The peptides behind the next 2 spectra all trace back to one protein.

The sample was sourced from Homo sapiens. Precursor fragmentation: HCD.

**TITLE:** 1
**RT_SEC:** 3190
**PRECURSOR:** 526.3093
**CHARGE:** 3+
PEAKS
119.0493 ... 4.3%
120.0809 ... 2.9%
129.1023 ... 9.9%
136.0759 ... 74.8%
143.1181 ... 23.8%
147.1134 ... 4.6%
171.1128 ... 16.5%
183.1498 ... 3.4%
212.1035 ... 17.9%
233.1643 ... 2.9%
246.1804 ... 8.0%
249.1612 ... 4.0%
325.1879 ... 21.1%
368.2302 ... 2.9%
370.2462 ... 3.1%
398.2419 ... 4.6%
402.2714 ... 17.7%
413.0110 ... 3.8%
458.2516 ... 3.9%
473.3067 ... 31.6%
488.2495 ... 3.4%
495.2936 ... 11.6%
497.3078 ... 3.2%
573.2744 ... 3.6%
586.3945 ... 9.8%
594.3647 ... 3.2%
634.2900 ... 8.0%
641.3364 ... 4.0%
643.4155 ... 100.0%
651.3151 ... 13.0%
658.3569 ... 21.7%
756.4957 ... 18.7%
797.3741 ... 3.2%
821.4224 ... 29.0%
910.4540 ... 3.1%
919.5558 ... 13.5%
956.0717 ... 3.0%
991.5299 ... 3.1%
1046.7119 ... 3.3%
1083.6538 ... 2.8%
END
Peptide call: VAPNIYYLGLAGVVK
Confidence in the match: confident, 99%
Annotated peaks: 129.1023 = y(1)-H2O, 136.0759 = immonium Y, 143.1181 = a(2), 147.1134 = y(1), 171.1128 = b(2), 212.1035 = internal PN, 246.1804 = y(2), 325.1879 = internal PNI, 370.2462 = y(8)-NH3++, 402.2714 = y(4), 473.3067 = y(5), 488.2495 = internal PNIY, 495.2936 = b(5), 586.3945 = y(6), 641.3364 = b(6)-NH3, 643.4155 = y(7), 651.3151 = internal PNIYY, 658.3569 = b(6), 756.4957 = y(8), 821.4224 = b(7), 919.5558 = y(9), 991.5299 = b(9)

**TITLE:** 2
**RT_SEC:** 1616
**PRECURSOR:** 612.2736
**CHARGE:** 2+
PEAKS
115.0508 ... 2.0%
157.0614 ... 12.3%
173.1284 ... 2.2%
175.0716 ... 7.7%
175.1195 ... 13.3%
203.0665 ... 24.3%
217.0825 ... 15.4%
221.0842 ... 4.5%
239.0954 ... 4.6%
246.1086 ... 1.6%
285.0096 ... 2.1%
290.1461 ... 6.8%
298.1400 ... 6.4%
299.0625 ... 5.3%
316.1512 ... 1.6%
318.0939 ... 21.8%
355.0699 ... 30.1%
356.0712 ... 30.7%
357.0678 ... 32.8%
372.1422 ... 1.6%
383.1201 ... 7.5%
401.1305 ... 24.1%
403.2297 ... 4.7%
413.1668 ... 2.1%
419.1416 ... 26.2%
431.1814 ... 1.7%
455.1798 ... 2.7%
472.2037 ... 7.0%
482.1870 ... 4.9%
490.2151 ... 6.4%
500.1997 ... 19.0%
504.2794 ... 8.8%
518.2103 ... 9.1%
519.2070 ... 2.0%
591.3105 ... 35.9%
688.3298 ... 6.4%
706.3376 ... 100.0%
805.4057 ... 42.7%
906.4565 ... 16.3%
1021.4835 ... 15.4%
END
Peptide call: SDDTVDSTIDR
Confidence in the match: confident, 99%
Annotated peaks: 175.0716 = a(2), 175.1195 = y(1), 203.0665 = b(2), 217.0825 = internal DT, 290.1461 = y(2), 298.1400 = internal DTV-H2O, 316.1512 = internal DTV, 318.0939 = b(3), 401.1305 = b(4)-H2O, 403.2297 = y(3), 419.1416 = b(4), 431.1814 = internal DDTV, 490.2151 = a(5), 500.1997 = b(5)-H2O, 504.2794 = y(4), 518.2103 = b(5), 591.3105 = y(5), 688.3298 = y(6)-H2O, 706.3376 = y(6), 805.4057 = y(7), 906.4565 = y(8), 1021.4835 = y(9)

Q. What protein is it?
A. Lariat debranching enzyme (DBR1, Q9UK59).

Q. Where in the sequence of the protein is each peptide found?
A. VAPNIYYLGLAGVVK (100-114), SDDTVDSTIDR (479-489).

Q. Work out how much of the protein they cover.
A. 26 out of 544 residues (5%).